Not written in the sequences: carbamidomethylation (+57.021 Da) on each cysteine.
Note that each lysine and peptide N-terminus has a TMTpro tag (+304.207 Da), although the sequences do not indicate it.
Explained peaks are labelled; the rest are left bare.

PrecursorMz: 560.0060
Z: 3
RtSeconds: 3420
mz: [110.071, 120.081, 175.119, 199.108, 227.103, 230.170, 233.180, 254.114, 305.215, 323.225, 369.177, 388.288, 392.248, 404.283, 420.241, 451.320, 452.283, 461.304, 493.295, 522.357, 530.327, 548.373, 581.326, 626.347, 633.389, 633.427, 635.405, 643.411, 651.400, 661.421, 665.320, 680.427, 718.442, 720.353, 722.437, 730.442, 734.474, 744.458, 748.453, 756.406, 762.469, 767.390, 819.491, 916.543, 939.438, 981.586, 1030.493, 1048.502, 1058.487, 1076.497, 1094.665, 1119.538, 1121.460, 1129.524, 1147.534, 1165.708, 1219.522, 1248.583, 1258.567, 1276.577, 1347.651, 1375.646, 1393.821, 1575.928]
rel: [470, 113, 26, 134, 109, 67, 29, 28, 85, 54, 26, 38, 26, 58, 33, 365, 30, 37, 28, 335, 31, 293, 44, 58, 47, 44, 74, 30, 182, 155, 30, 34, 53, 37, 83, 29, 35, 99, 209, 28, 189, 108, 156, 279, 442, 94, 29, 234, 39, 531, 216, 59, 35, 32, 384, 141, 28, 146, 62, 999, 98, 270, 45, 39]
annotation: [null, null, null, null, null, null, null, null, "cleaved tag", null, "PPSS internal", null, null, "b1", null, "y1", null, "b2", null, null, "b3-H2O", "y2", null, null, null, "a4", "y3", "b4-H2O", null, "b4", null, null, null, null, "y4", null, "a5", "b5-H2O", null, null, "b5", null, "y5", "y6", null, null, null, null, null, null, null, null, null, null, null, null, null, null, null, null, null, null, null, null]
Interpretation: VGSLTPPSSPK (near certain, 99%)
Molecular formula: C63[13C]14H130N14[15N]4O22
Monoisotopic mass: 1676.9958 Da
Precursor mass error: +0.2 ppm
Share of listed intensity explained: 24%
Cleavages seen: 9 of 10
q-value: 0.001
Order not shown by the fragments: S3-L4

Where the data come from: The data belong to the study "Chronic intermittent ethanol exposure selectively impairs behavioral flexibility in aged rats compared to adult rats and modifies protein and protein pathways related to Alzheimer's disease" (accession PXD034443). Taxon: Rattus norvegicus. Sample conditions: material: hippocampus; time: young adult (8 weeks old at start); tmt mix: ethanol gavage and water gavage rats; fraction: 13. The protease here was trypsin. Measured on Q Exactive HF.